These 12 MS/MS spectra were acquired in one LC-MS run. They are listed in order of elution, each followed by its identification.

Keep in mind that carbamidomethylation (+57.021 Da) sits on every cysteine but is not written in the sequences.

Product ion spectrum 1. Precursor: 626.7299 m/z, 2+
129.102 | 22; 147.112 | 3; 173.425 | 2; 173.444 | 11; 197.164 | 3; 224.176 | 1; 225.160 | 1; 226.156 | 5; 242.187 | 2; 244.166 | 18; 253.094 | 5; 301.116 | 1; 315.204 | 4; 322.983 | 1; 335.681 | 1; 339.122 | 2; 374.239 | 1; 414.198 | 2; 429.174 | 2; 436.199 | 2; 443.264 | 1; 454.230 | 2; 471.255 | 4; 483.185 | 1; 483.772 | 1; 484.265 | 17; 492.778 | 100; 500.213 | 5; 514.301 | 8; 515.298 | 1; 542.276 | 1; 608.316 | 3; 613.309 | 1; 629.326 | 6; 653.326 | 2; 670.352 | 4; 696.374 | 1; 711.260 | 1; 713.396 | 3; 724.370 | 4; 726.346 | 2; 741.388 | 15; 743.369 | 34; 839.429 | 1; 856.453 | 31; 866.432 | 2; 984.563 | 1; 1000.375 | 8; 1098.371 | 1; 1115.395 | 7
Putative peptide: HDGTMCDTCR
Probability: 90%
Runners-up: none close
Modifications: only the fixed ones
Intensity explained: 7%
Backbone bonds with an ion: 4 of 9
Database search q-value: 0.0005
Stretches of unproven order: G3-M5, C6-D7, T8-R10
Fragment assignments: 1000.38 is y8 | 1115.40 is y9 | 253.09 is b2 | 436.20 is y3 | 711.26 is y5 | 1098.37 is y9-NH3

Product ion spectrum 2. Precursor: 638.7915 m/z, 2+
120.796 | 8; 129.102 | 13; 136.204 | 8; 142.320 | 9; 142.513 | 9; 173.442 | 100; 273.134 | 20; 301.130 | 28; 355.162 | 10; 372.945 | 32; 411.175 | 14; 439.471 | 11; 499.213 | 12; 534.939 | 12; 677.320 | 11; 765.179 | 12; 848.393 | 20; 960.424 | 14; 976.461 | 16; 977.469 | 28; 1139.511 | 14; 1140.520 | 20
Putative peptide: HYQQGEDIMR
Probability: 90%
Runners-up: none close
Modifications: none
Intensity explained: 27%
Backbone bonds with an ion: 3 of 9
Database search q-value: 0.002
Stretches of unproven order: Q4-R10
Fragment assignments: 301.13 is b2 | 273.13 is a2 | 848.39 is y7 | 976.46 is y8 | 411.18 is b3-H2O | 1139.51 is y9

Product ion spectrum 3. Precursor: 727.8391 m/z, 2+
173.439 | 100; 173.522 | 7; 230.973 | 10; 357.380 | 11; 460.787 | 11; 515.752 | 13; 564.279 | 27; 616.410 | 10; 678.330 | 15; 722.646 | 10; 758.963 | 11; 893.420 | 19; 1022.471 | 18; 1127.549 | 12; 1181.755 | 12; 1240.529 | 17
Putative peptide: LTSMESQSDDITK
Probability: 90%
Runners-up: none close
Modifications: none
Intensity explained: 23%
Backbone bonds with an ion: 4 of 12
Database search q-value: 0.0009
Stretches of unproven order: L1-T2, S3-M4, S6-Q7, S8-K13
Fragment assignments: 893.42 is y8 | 1022.47 is y9 | 1240.53 is y11 | 678.33 is y6

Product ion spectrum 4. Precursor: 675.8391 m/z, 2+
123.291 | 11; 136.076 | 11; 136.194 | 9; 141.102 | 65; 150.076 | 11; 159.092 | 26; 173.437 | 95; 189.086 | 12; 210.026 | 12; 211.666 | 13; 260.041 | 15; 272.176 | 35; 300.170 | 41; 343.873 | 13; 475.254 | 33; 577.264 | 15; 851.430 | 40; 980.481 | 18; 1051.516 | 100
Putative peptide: IWAEYNVAQEK
Probability: 90%
Runners-up: none close
Modifications: none
Intensity explained: 53%
Backbone bonds with an ion: 4 of 10
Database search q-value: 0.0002
Stretches of unproven order: I1-W2, Y5-V7, A8-K11
Fragment assignments: 1051.52 is y9 | 300.17 is b2 | 851.43 is y7 | 272.18 is a2 | 475.25 is y4 | 159.09 is W immonium | 980.48 is y8 | 136.08 is Y immonium

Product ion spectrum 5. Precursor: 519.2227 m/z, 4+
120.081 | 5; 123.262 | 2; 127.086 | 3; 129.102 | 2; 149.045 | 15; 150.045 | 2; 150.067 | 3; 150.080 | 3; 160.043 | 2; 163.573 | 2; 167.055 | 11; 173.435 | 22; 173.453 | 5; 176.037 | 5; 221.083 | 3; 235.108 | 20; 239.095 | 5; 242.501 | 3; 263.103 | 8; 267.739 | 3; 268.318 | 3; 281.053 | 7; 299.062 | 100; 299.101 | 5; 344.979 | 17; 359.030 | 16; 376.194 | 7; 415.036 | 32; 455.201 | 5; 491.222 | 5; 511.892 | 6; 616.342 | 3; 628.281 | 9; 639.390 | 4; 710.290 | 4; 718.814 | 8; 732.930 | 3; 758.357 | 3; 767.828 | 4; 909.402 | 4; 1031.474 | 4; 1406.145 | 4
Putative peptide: DFMFPGPNQMSGHHDSNR
Probability: 90%
Runners-up: none close
Modifications: none
Intensity explained: 21%
Backbone bonds with an ion: 7 of 17
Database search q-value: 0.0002
Stretches of unproven order: D1-F2, M3-F4, G6-M10, S11-H13, S16-R18
Fragment assignments: 235.11 is a2 | 628.28 is y5 | 263.10 is b2 | 718.81 is y13++ | 376.19 is y3 | 511.89 is y14+++ | 491.22 is y4 | 455.20 is y8++ | 120.08 is F immonium | 710.29 is y13-NH3++ | 909.40 is y8

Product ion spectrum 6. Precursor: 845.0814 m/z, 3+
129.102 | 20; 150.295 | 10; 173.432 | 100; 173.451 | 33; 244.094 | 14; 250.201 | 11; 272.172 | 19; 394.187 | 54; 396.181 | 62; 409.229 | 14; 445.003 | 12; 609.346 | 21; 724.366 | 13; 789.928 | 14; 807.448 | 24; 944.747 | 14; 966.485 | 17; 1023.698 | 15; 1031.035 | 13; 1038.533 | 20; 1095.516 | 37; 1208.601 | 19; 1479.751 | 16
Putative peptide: DQKPDQDQVTGIIENQDSIHPR
Probability: 90%
Runners-up: none close
Modifications: none
Intensity explained: 32%
Backbone bonds with an ion: 10 of 21
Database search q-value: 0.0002
Stretches of unproven order: D1-Q2, K3-Q8, T10-I12, N15-Q16, S18-I19, P21-R22
Fragment assignments: 1095.52 is y9 | 609.35 is y5 | 1208.60 is y10 | 272.17 is y2 | 966.49 is y8 | 1479.75 is y13 | 244.09 is b2 | 789.93 is y14++ | 409.23 is y3 | 724.37 is y6

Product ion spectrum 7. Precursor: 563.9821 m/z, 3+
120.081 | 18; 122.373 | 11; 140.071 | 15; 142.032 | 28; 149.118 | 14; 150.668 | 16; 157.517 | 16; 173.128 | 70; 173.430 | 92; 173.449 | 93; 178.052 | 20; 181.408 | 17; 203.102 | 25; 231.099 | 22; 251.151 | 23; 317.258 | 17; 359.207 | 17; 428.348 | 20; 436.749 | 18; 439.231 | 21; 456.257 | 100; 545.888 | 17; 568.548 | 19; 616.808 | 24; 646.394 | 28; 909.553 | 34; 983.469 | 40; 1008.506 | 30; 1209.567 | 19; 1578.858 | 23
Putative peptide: TVDTVHQGLGLLPPSR
Probability: 90%
Runners-up: none close
Modifications: none
Intensity explained: 30%
Backbone bonds with an ion: 4 of 15
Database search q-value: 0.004
Stretches of unproven order: T1-Q7, G8-G10, P14-R16
Fragment assignments: 456.26 is y4 | 173.13 is a2 | 909.55 is y9 | 1008.51 is b10 | 439.23 is y4-NH3 | 359.21 is y3

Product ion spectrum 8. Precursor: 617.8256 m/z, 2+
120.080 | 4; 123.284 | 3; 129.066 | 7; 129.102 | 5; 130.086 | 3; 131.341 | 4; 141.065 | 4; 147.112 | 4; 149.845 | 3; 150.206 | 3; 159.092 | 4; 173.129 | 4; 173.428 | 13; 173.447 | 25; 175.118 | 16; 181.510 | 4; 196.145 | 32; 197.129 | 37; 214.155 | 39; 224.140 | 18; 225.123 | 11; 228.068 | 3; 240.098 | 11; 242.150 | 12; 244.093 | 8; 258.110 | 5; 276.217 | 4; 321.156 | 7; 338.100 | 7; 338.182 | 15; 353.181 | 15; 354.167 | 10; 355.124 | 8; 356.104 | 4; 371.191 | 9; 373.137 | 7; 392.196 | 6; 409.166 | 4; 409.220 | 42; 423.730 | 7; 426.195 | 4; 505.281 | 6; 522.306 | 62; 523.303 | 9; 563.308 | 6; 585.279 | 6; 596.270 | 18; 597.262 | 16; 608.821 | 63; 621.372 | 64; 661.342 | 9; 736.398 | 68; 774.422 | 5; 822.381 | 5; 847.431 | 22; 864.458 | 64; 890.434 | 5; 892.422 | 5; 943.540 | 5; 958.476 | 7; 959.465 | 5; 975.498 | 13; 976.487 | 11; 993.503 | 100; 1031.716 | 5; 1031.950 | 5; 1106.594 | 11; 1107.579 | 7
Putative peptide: QLEQDVLAYR
Probability: 99%
Runners-up: none close
Modifications: none
Intensity explained: 71%
Backbone bonds with an ion: 9 of 9
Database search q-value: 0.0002
Stretches of unproven order: none
Fragment assignments: 993.50 is y8 | 736.40 is y6 | 621.37 is y5 | 864.46 is y7 | 608.82 is prec-H2O++ | 522.31 is y4 | 409.22 is y3 | 214.16 is a2 | 847.43 is y7-NH3 | 224.14 is b2-H2O | 596.27 is b5-H2O | 175.12 is y1 | 338.18 is y2 | 353.18 is b3-H2O | 975.50 is y8-H2O | 242.15 is b2 | 225.12 is b2-NH3 | 240.10 is internal-EQ-H2O | 1106.59 is y9 | 354.17 is b3-NH3 | 371.19 is b3 | 355.12 is internal-EQD-H2O | 244.09 is internal-QD | 373.14 is internal-EQD | 423.73 is y7-H2O++ | 321.16 is y2-NH3 | 392.20 is y3-NH3 | 505.28 is y4-NH3 | 258.11 is internal-EQ

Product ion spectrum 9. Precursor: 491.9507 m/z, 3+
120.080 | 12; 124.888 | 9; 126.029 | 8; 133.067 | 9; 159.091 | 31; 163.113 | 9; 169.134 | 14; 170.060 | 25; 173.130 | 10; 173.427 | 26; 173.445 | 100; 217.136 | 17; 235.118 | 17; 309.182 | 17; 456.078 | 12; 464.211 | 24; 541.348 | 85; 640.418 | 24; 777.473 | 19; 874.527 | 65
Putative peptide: WATQLPHVPVAVR
Probability: 90%
Runners-up: none close
Modifications: none
Intensity explained: 45%
Backbone bonds with an ion: 4 of 12
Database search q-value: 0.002
Stretches of unproven order: W1-L5, P9-R13
Fragment assignments: 541.35 is y5 | 874.53 is y8 | 159.09 is W immonium | 640.42 is y6 | 777.47 is y7 | 235.12 is internal-PH

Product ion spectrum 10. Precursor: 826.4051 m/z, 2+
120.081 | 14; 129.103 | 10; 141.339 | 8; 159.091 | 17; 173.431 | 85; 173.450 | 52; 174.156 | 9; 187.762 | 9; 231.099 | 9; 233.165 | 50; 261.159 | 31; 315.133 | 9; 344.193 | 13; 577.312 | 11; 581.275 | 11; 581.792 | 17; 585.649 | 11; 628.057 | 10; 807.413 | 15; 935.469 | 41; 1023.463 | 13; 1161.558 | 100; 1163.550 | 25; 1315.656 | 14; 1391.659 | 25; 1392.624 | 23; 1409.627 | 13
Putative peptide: FITEPEGATEMGTLR
Probability: 90%
Runners-up: none close
Modifications: none
Intensity explained: 50%
Backbone bonds with an ion: 5 of 14
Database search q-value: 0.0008
Stretches of unproven order: F1-I2, T3-E4, P5-E6, G7-A8, T9-E10, M11-R15
Fragment assignments: 1161.56 is y11 | 233.17 is a2 | 935.47 is y9 | 261.16 is b2 | 1391.66 is y13 | 807.41 is y7 | 120.08 is F immonium | 344.19 is b3-H2O | 581.28 is y11++ | 577.31 is y5 | 231.10 is internal-TE

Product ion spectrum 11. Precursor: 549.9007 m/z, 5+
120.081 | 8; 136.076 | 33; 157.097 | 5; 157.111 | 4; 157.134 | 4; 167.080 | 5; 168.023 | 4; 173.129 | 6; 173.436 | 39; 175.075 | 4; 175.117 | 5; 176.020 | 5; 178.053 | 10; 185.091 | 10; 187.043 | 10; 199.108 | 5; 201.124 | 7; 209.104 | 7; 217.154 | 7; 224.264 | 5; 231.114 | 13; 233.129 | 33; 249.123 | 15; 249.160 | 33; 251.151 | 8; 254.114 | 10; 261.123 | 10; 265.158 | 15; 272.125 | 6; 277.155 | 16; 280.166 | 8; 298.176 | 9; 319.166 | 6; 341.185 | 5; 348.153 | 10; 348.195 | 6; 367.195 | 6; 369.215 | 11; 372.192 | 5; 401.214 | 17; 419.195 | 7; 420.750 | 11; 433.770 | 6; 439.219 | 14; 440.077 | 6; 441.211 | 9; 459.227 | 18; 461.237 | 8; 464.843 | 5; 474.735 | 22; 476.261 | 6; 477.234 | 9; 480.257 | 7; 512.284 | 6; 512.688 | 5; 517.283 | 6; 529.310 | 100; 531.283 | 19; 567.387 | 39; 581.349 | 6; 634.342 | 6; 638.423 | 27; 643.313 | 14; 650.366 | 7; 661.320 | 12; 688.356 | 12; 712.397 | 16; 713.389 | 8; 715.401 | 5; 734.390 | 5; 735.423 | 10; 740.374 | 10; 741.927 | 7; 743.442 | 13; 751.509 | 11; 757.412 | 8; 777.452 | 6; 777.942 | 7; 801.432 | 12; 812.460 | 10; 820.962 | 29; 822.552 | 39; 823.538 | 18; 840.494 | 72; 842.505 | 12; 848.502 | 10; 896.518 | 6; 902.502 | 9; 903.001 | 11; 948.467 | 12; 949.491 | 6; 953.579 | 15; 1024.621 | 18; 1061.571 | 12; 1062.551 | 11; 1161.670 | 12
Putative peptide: EFLSPSLAPYSAIAHHALPTIPERK
Probability: 99%
Runners-up: none close
Modifications: none
Intensity explained: 42%
Backbone bonds with an ion: 13 of 24
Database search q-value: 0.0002
Stretches of unproven order: E1-S4, P5-S6, L7-A8, I13-H15, T20-I21, P22-K25
Fragment assignments: 529.31 is y4 | 840.49 is y7 | 136.08 is Y immonium | 820.96 is y15++ | 1024.62 is y9 | 459.23 is b4-H2O | 249.12 is a2 | 953.58 is y8 | 265.16 is y4++ | 643.31 is b6-H2O | 743.44 is y6 | 661.32 is b6 | 1161.67 is y10 | 903.00 is y16++ isotope | 369.22 is internal-PSLA | 420.75 is y7++ | 812.46 is y15-NH3++ | 254.11 is internal-SPS-H2O | 348.15 is internal-PYS | 298.18 is internal-LSP | 477.23 is b4 | 902.50 is y16++ | 120.08 is F immonium | 280.17 is internal-LSP-H2O | 419.20 is internal-APYS | 741.93 is y13++ | 777.45 is y14++ | 581.35 is y10++ | 272.13 is internal-SPS | 634.34 is y17+++ | 512.28 is y4-NH3 | 372.19 is b3-H2O

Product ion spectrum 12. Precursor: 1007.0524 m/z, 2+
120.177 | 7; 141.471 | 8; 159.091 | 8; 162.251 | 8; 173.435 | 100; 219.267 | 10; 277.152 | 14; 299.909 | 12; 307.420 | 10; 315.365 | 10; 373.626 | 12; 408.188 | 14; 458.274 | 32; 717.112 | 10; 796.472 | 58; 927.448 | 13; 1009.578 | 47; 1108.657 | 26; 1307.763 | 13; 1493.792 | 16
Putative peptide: YLMLGQQAVGGVPIQPSVR
Probability: 90%
Runners-up: none close
Modifications: none
Intensity explained: 48%
Backbone bonds with an ion: 7 of 18
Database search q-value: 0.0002
Stretches of unproven order: Y1-L2, L4-Q6, Q7-A8, G10-V12, P13-Q15, P16-R19
Fragment assignments: 796.47 is y7 | 1009.58 is y10 | 458.27 is y4 | 1108.66 is y11 | 408.19 is b3 | 277.15 is b2 | 1307.76 is y13

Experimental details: The origin of the sample is Mus musculus. Conditions of this sample: material: testis lysate; treatment: SLX/SLXL1 antibody immunoprecipitation. Proteolytic enzyme: trypsin. MS/MS fragmentation: HCD.